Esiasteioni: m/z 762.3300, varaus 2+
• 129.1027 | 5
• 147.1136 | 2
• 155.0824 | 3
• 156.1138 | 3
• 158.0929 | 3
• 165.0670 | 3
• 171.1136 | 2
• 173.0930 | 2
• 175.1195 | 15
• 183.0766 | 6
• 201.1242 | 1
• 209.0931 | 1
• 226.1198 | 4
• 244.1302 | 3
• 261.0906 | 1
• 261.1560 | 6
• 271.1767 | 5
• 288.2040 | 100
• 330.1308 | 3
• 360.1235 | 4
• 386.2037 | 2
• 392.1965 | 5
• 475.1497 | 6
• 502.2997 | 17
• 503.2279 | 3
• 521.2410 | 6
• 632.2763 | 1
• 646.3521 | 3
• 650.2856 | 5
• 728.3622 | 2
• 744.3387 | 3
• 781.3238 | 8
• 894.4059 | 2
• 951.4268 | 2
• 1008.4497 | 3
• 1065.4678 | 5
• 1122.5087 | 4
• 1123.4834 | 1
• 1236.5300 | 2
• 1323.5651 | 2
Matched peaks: 147.1136 is y1 +K; 261.1560 is y2 +N; 392.1965 is y3 +M; 521.2410 is y4 +E; 650.2856 is y5 +E; 781.3238 is y6 +M; 894.4059 is y7 +L; 951.4268 is y8 +G; 1008.4497 is y9 +G; 1065.4678 is y10 +G; 1236.5300 is y13 +GGG; 1323.5651 is y14 +S; 129.1027 is y1-H2O; 244.1302 is y2-NH3; 503.2279 is y4-H2O; 632.2763 is y5-H2O; 183.0766 is b2-H2O; 173.0930 is a2
Potential peptides:
1. [+42.0106]-ASSGGGGGGLMEEMNK (99%)
Modified residues: acetylation on the N-terminus
Molecular formula: C59H98N18O25S2
Precursor error: +4.1 ppm
Explained intensity: 27%
Source protein: Ena/VASP-like protein (EVL, Q9UI08)
Position in protein: 258-273

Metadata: Source species: Homo sapiens. Proteins were cut into peptides with trypsin. Method used for fragmentation: HCD.